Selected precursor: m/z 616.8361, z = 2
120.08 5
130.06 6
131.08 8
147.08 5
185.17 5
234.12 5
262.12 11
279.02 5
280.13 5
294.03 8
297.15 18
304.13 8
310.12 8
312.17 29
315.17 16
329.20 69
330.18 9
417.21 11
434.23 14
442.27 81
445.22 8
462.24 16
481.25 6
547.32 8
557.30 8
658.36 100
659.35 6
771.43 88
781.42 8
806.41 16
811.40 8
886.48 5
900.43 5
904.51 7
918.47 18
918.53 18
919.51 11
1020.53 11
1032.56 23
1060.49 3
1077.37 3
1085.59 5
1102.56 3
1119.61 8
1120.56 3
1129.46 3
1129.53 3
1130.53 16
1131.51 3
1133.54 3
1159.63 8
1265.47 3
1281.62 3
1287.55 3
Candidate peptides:
1. LSNFITDIPGR (confidence 0.99)
PTMs: none
Chemical formula: C55H89N15O17
Calculated monoisotopic mass: 1231.6561 Da
Backbone bonds with an ion: 8 of 10
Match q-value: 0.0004
Observed mass: 1231.658 Da
Annotation: y3 329.20; y4 442.27; y5 557.30; y6 658.36; y7 771.43; y9 1032.56; y10 1119.61; b3 315.17; b4 462.24; y3-NH3 312.17; y10-NH3 1102.56; b3-H2O 297.15; b4-NH3 445.22; b6-NH3 659.35; b8-H2O 886.48; imm. F 120.08

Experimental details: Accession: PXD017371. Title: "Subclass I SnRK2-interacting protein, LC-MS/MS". Material from Arabidopsis thaliana was analysed. Experimental condition: material: seedlings, GFP immunoprecipitate; extract: anti-GFP co-immunoprecipitation. For digestion, trypsin was used. These spectra were measured on TripleTOF 5600.